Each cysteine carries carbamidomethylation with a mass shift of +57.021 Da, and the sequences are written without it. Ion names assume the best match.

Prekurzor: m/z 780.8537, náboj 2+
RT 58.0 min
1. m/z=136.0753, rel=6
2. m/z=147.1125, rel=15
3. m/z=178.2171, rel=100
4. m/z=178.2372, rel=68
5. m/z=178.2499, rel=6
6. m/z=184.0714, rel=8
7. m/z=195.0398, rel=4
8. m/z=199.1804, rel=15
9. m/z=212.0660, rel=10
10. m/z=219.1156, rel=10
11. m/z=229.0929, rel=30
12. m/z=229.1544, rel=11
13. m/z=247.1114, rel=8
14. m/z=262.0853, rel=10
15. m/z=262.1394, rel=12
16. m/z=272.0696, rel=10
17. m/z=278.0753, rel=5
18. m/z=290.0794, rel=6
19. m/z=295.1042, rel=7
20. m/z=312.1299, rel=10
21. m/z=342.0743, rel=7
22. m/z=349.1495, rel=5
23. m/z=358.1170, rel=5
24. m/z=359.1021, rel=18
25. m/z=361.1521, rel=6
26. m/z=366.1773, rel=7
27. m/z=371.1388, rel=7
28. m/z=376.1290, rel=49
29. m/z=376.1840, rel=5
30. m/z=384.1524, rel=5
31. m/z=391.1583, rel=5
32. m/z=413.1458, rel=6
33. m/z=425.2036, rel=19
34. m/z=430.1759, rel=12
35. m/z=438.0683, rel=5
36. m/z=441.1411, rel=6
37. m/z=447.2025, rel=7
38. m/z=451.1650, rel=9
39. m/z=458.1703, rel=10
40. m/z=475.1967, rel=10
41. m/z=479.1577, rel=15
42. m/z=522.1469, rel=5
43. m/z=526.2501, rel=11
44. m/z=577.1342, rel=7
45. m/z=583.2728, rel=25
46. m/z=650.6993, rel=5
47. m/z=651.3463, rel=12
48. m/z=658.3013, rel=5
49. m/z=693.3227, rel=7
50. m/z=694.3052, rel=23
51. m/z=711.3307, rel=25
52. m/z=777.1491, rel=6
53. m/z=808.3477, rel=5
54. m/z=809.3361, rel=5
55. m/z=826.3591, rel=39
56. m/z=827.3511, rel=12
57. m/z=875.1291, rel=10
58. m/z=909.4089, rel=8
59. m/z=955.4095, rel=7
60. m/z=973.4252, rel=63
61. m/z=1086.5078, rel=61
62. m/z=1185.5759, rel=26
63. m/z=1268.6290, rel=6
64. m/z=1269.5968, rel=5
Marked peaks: 147.1125 -> y1 | 262.1394 -> y2 | 425.2036 -> y3 | 526.2501 -> y4 | 583.2728 -> y5 | 711.3307 -> y6 | 826.3591 -> y7 | 973.4252 -> y8 | 1086.5078 -> y9 | 1185.5759 -> y10 | 229.0929 -> b2 | 376.1290 -> b3 | 475.1967 -> b4 | 693.3227 -> y6-H2O | 694.3052 -> y6-NH3 | 808.3477 -> y7-H2O | 809.3361 -> y7-NH3 | 955.4095 -> y8-H2O | 658.3013 -> y11-NH3^2 | 212.0660 -> b2-NH3 | 312.1299 -> b3-CH4SO | 358.1170 -> b3-H2O | 359.1021 -> b3-NH3 | 458.1703 -> b4-NH3 | 447.2025 -> a4 | 219.1156 -> int M(ox)V-CO | 247.1114 -> int M(ox)V | 262.0853 -> int NM(ox) | 361.1521 -> int NM(ox)V | 376.1840 -> int LFD | 391.1583 -> int FDQ | 136.0753 -> immonium Y
Ranked matches:
- NNM(ox)VLFDQGTYDK (prob. 0.99)
Chemical formula: C67H101N17O24S
Error: +0.2 ppm
Matched intensity: 58%
Bond coverage: 11 of 12
Observed mass: 1559.693 Da
Cleavage: one end was not made by the enzyme
Stretches of unproven order: none

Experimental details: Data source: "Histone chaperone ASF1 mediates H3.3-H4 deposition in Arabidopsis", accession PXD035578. Sample organism: Arabidopsis thaliana. Recorded for this sample: strain: Col-0; method: IP-MS, 140 min gradient, Orbitrap. The proteins underwent trypsin digestion. For these spectra the fragmentation method was HCD.